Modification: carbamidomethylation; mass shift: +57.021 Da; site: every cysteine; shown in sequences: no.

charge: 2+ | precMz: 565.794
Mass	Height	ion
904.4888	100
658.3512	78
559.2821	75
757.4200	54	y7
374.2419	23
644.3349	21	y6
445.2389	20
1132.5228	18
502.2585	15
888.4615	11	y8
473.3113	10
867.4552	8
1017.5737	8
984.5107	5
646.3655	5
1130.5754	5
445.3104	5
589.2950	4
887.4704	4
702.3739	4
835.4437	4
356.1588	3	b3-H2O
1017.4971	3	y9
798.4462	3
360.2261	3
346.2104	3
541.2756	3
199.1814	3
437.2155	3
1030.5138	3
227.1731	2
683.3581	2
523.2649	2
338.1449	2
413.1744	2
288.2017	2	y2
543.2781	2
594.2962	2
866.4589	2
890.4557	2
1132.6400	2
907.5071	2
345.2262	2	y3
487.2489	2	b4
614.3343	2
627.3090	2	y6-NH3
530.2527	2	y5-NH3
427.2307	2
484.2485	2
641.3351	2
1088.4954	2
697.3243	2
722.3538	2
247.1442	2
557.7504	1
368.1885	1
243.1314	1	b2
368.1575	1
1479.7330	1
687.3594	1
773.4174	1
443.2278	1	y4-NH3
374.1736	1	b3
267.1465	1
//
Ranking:
1. IEMLPSDGLR	0.99
Modifications: none; Theoretical neutral mass: 1129.5801 Da; Explained intensity: 19%; Cleavages seen: 6 of 9; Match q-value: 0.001; Precursor neutral mass: 1129.573 Da; Residues the ladder does not order: P5-D7, L9-R10

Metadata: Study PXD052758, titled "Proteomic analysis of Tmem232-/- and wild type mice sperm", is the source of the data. Taxon: Mus musculus. Recorded for this sample: material: sperm from caudal epididymis; time: 8 weeks old; multiplexed genotypes: Tmem232 knockout and wild type. Proteolysis was carried out with trypsin. Recorded on timsTOF Pro. The peak lists were processed by MaxQuant, which moves fragments of known charge to their 1+ m/z.